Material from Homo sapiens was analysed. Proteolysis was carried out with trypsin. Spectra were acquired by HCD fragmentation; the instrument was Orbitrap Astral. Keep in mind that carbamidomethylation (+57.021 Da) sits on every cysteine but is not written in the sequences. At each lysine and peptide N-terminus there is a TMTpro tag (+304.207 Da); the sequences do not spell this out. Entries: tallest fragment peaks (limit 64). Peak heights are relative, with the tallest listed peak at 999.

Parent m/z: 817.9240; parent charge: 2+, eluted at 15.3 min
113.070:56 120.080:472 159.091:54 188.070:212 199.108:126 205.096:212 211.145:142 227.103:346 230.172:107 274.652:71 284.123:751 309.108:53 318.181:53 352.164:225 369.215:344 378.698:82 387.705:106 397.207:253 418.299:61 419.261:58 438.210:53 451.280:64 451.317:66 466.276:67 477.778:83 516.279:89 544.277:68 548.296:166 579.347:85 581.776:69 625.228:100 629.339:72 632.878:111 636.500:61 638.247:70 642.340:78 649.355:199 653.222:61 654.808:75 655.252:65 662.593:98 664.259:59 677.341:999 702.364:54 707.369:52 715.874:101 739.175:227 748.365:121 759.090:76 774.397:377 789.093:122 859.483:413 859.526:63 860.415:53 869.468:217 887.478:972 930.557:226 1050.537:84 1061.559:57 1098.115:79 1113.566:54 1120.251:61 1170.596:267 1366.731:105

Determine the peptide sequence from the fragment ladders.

The precursor ion (m/z 817.9240, charge 2+) has a neutral mass of 1633.833 Da.

y ladder as read from the C-terminus, with water plus a proton (19.018) as the base:
y1 205.096: +186.078 = W
y2 352.164: +147.068 = F
y ion 748.365: +396.201 = unidentified residues
Gap between the last y ion and the whole peptide (MH+): 886.48 = unidentified residues

Reading the b ions from the N-terminus, with a proton (1.007) as the start:
b ion 419.261: +418.254 = tentatively N, or G + G, after taking off the terminal +304.21
b ion 548.296: +129.035 = E
b ion 677.341: +129.045 = E
b ion 774.397: +97.056 = P
b ion 887.478: +113.081 = L/I
b ion 1113.566: +226.088 = a gap, perhaps E + P
b ion 1170.596: +57.030 = G
Remaining mass between the last b ion and MH+ - H2O: 446.23 = unidentified residues

Across the two ladders, b 1170.596 to the complement of y 352.164: 113.09 = L/I

Partial sequence: <418.254>EEPL<226.088>GLFW. Any L could be I.

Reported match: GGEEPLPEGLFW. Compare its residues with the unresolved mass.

418.254: [TMTpro]-GG, 418.250 by calculation
226.088: PE, 226.095 by calculation
Calculated mass 1633.831 Da; observed 1633.833 Da.

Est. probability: 0.99
Fragment matches: imm. F at 120.080, imm. W at 159.091, EP-28 internal at 199.108, y1 at 205.096, PL internal at 211.145, EP internal at 227.103, PEG internal at 284.123, GLF internal at 318.181, y2 at 352.164, LPEG internal at 397.207, b2 at 419.261, PEGLF internal at 544.277, b3 at 548.296, b4 at 677.341, y6 at 748.365, b5 at 774.397, a6 at 859.483, b6-18 at 869.468, b6 at 887.478, b8 at 1113.566, b9 at 1170.596